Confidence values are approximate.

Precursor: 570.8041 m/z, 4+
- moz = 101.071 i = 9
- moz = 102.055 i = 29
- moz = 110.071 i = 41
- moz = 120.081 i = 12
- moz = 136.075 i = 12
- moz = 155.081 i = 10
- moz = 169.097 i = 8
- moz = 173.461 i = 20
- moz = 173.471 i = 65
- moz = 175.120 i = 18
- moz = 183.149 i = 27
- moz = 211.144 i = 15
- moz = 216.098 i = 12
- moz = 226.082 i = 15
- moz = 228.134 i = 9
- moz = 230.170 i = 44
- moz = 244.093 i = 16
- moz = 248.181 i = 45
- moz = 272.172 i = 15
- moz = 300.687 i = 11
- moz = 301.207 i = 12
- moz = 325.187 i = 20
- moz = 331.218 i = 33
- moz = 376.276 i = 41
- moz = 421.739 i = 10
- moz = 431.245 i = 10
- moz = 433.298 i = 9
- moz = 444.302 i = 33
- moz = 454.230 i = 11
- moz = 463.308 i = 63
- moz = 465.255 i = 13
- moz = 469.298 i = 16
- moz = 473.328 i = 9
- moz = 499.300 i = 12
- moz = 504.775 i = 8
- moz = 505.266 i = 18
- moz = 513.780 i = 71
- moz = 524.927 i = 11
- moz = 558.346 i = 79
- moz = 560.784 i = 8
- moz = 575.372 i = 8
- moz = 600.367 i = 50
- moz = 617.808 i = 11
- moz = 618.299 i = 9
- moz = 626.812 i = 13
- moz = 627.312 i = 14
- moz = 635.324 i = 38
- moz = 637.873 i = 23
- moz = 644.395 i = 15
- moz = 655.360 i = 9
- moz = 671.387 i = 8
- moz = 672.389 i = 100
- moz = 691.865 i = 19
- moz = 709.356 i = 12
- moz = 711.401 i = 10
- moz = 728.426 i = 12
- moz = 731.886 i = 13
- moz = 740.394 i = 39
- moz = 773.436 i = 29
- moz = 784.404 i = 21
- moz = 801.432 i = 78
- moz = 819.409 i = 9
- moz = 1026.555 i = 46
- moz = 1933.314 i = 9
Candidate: [+229.1629]-TLNNEPLNEPSNQHSK[+229.1629] (prob. 99%)
Modified residues: a TMT 6/10/11-plex tag on the N-terminus and a TMT 6/10/11-plex tag on K16; Elemental formula: C91[13C]8H160N26[15N]2O33; Theoretical neutral mass: 2279.1912 Da; Organism: Chaetomium thermophilum; Precursor neutral mass: 2279.187 Da
Ion assignments:
| m/z | ion |
|---|---|
| 101.07 | immonium Q |
| 102.06 | immonium E |
| 110.07 | immonium H |
| 183.15 | int PL-CO |
| 211.14 | int PL |
| 216.10 | int NE-CO |
| 226.08 | int NE-H2O |
| 228.13 | int LN |
| 230.17 | tag ion |
| 244.09 | int NE |
| 300.69 | y3^2 |
| 325.19 | int PLN |
| 331.22 | b1 |
| 376.28 | y1 |
| 421.74 | y5^2 |
| 444.30 | b2 |
| 454.23 | int NEPL |
| 463.31 | y2 |
| 465.26 | y6^2 |
| 504.78 | y7-H2O^2 |
| 505.27 | y7-NH3^2 |
| 513.78 | y7^2 |
| 558.35 | b3 |
| 600.37 | y3 |
| 626.81 | y9-NH3^2 |
| 627.31 | y9-NH3^2 13C |
| 635.32 | y9^2 |
| 644.40 | a4 |
| 655.36 | b4-NH3 |
| 672.39 | b4 |
| 691.87 | y10^2 |
| 711.40 | y4-NH3 |
| 728.43 | y4 |
| 740.39 | y11^2 |
| 773.44 | a5 |
| 784.40 | b5-NH3 |
| 801.43 | b5 |
| 1026.56 | y7 |

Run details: In terms of species, the sample is from Thermochaetoides thermophila. Conditions of this sample: strain: CGMCC 3.17990; material: mycelium; medium: CCM medium; time: 3 days growth; temperature: 30, 50 and 55 °C mixed in one TMT set; fraction: 4. Proteolysis was carried out with trypsin. Run on Q Exactive Plus, fragmented with HCD.